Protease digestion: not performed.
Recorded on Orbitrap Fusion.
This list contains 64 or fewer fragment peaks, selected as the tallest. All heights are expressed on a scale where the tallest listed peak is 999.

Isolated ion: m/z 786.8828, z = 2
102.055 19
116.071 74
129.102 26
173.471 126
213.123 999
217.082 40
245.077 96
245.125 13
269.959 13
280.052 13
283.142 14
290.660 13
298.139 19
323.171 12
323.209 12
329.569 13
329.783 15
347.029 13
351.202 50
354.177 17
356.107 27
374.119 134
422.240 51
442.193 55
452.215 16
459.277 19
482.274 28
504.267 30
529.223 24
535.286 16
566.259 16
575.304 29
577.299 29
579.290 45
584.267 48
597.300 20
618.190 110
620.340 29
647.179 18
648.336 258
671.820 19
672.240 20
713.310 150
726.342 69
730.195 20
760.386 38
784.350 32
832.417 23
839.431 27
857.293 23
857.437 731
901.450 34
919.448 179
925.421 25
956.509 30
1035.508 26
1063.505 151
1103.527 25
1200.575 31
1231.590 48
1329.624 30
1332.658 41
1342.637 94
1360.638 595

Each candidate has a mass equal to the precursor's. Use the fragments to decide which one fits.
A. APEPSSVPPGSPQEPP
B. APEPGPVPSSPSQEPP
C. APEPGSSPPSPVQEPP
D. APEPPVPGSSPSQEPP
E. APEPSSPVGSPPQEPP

APEPGPVPSSPSQEPP (B). Compare the matched b and y ions: 7 for A, 11 for B, 7 for C, 8 for D and 6 for E.

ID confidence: firm, 99%
Ions assigned: 116.071: y1, 213.123: y2, 925.421: y9, 298.139: b3, 452.215: b5, 648.336: b7, 832.417: b9, 919.448: b10, 1103.527: b12, 1231.590: b13, 1360.638: b14, 901.450: b10-H2O, 1342.637: b14-H2O, 620.340: a7, 351.202: internal PGPV, 442.193: internal PSQE, 535.286: internal PGPVPS, 577.299: internal PEPGPV, 584.267: internal PSSPSQ, 102.055: E immonium
Looks chimeric with: DEEEDVPGQAKDEL/2 at m/z 787.35, with 245.077: b2, 374.119: b3, 504.267: y4, 575.304: y5, 618.190: b5, 760.386: y7, 857.437: y8, 1200.575: y11